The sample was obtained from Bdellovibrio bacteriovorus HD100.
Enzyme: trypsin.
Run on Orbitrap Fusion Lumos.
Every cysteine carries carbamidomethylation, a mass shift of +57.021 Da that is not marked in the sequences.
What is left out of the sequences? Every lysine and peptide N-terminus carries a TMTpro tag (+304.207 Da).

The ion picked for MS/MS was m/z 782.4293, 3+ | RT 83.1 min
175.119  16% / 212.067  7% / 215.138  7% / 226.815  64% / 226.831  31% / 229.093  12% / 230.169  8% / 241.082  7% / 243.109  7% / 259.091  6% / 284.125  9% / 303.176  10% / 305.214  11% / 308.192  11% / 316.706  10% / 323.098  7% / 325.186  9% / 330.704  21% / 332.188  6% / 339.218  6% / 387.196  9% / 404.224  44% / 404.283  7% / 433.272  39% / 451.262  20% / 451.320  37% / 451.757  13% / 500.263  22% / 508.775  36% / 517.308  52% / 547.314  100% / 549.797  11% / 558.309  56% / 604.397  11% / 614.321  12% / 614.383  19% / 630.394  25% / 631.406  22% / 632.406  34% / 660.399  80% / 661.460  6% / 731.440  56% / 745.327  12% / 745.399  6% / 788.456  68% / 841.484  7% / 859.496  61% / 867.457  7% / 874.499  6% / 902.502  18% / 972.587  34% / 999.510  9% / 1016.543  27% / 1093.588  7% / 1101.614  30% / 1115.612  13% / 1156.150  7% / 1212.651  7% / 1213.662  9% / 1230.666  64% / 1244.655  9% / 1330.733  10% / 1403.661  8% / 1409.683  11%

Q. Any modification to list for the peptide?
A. No, none.

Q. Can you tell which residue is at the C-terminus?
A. The residue is arginine (R).

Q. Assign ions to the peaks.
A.
y1	175.119
y2	303.176
y3	404.224
y4	517.308
y5	630.394
y6	731.440
y7	859.496
y8	972.587
y9	1101.614
y10	1230.666
b1	433.272
b2	547.314
b3	660.399
b4	788.456
b5	902.502
b6	1016.543
b7	1115.612
b8	1244.655
y3-NH3	387.196
y7-H2O	841.484
y10-H2O	1212.651
b6-NH3	999.510
a3	632.406
a5	874.499
int. TI	215.138
int. NN	229.093
int. EE-H2O	241.082
int. QN	243.109
int. EE	259.091
tag ion	305.214
y10-H2O M+1	1213.662

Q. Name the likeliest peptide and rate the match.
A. QNLQNNVEELQTIITQR (high)

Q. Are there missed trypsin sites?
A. Missed cleavages: none.

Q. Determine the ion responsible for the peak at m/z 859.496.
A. At m/z 859.496 the ion is y7, which denotes the last 7 residues (QTIITQR), charge 1+.

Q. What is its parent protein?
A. Uncharacterized protein (Bd3284, Q6MI85), residues 196 to 212.